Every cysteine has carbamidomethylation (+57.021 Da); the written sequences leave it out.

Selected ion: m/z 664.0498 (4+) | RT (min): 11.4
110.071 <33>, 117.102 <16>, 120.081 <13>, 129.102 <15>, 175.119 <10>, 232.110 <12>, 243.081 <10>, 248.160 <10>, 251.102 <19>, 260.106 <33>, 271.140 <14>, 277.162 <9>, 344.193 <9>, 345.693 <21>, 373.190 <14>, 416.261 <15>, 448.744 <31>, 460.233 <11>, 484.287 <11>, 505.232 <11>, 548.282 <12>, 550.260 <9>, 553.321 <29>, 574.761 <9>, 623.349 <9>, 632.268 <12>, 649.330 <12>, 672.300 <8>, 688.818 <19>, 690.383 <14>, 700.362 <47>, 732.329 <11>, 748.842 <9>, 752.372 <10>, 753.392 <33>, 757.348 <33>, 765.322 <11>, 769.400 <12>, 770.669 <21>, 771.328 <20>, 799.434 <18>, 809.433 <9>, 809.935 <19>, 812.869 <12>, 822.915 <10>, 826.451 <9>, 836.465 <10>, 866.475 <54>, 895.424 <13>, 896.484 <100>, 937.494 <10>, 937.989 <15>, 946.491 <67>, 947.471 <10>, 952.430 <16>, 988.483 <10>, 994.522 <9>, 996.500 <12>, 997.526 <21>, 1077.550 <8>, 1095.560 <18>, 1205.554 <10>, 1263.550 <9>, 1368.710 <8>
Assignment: TK(+114.04)DYQDFQHLDNDNDHHQLR, 0.99
Modified residues: a diglycine remnant of ubiquitin on K2
Elemental formula: C111H161N37O40
Calculated mass: 2652.1702 Da
Error: -0.0 ppm
Share of listed intensity explained: 29%
Bonds covered: 12 of 19
Protein: Asialoglycoprotein receptor 1 (Asgr1, P34927)
Order not shown by the fragments: T1-K2, Y4-Q5, D6-Q8, N12-D13, N14-D15, Q18-L19
Interpreted peaks: 175.119 y_1 | 416.261 y_3 | 553.321 y_4 | 277.162 y_4 2+ | 690.383 y_5 | 345.693 y_5 2+ | 460.233 y_7 2+ | 574.761 y_9 2+ | 1263.550 y_10 | 632.268 y_10 2+ | 688.818 y_11 2+ | 757.348 y_12 2+ | 505.232 y_12 3+ | 952.430 y_15 2+ | 732.329 y_17 3+ | 770.669 y_18 3+ | 344.193 b_2 | 748.842 y_12-NH3 2+ | 812.869 y_13-NH3 2+ | 110.071 immonium H | 120.081 immonium F

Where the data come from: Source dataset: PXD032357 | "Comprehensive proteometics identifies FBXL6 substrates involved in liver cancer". Material from Mus musculus was analysed. Sample details: material: liver tissue; health: hepatocellular carcinoma. Digestion of the proteins employed trypsin. The spectra come from Orbitrap Fusion, and fragmentation was by HCD.